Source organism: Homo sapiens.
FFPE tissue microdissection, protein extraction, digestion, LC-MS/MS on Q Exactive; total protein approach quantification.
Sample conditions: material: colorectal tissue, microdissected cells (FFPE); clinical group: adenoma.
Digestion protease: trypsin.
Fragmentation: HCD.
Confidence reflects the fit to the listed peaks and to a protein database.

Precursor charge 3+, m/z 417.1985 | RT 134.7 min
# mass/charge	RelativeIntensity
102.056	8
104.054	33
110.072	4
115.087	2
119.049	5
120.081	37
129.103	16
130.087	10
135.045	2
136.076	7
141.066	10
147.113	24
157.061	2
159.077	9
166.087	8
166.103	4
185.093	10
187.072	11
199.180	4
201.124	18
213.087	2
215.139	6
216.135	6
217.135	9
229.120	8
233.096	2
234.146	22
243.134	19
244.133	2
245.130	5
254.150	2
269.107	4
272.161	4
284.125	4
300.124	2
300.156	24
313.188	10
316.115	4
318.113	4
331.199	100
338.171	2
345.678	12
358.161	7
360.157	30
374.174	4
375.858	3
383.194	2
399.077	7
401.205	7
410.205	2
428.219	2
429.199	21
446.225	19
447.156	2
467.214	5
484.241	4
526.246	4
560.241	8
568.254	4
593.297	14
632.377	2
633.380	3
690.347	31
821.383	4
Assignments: 147.11 is y1 +K, 234.15 is y2 +S, 331.20 is y3 +P, 166.10 is y3(2+), 446.23 is y4 +D, 593.30 is y5 +F, 690.35 is y6 +P, 345.68 is y6(2+), 821.38 is y7 +M, 187.07 is b2 +AD, 300.16 is b3 +I, 429.20 is b4 +E, 560.24 is b5 +M, 129.10 is y1-H2O, 130.09 is y1-NH3, 216.14 is y2-H2O, 313.19 is y3-H2O, 428.22 is y4-H2O, 159.08 is a2, 272.16 is a3, 401.21 is a4, 185.09 is internal-PS, 201.12 is internal-DI-CO, 213.09 is internal-DP, 215.14 is internal-IE-CO, 217.14 is internal-PF-CO, 229.12 is internal-DI, 243.13 is internal-IE, 245.13 is internal-PF, 358.16 is internal-DIE, 360.16 is internal-PFD, 374.17 is internal-IEM, 102.06 is immonium E, 104.05 is immonium M, 120.08 is immonium F
Possible sequences:
1. ADIEMPFDPSK [99%]
Mods: none | Chemical formula: C55H84N12O19S | Explained intensity: 84% | Bond coverage: 9 of 10 | Protein match: Filamin-B (FLNB, O75369) | Residues: 1125-1135 | Protein's organism: Homo sapiens | Residues the ladder does not order: A1-D2